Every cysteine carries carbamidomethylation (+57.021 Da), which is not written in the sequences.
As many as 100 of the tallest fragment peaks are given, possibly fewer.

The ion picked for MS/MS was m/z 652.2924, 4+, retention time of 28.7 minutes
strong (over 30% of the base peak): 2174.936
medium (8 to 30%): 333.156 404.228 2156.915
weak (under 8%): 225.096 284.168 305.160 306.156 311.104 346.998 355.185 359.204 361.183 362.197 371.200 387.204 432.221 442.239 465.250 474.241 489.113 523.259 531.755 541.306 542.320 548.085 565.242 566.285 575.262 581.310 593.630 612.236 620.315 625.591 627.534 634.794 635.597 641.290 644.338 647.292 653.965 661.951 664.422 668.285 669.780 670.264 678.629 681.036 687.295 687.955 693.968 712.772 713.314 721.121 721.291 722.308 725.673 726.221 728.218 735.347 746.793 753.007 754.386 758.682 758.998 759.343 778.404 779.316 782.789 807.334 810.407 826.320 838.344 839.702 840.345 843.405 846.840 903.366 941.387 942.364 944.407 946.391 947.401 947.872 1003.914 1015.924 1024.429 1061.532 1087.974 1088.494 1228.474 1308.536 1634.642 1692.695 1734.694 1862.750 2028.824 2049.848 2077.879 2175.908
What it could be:
* AGGFVPGGASLHN[+0.9840]CMSDHGPDVASHK (more likely than not)
Precursor neutral mass: 2605.140 Da
Marked peaks: [(284.168, "y_2 +HK"), (371.200, "y_3 +S"), (442.239, "y_4 +A"), (541.306, "y_5 +V"), (810.407, "y_8 +GPD"), (474.241, "y_9 2+ +H"), (531.755, "y_10 2+ +D"), (575.262, "y_11 2+ +S"), (1692.695, "y_15"), (846.840, "y_15 2+"), (2077.879, "y_20"), (2174.936, "y_21 +P"), (1087.974, "y_21 2+"), (758.682, "y_22 3+ +V"), (333.156, "b_4"), (432.221, "b_5 +V"), (722.308, "b_22 3+"), (838.344, "y_15-NH3 2+"), (2156.915, "y_21-H2O"), (1024.429, "b_21-H2O 2+"), (305.160, "a_4"), (404.228, "a_5"), (225.096, "internal-SH"), (361.183, "internal-GGFV")]

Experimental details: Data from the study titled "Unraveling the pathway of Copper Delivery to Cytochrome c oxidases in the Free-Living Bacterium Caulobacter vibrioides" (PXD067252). The sample analysed here came from Caulobacter vibrioides NA1000. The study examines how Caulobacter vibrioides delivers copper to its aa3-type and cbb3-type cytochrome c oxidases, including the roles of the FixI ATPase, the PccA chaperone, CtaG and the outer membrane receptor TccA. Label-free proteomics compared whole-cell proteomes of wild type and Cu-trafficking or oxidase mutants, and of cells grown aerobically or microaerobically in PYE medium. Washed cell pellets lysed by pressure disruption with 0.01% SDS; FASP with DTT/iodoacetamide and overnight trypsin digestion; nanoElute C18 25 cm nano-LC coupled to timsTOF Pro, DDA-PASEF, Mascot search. The sample: strain: NA1000; material: whole cells. The proteins underwent trypsin digestion. Data acquired on timsTOF Pro.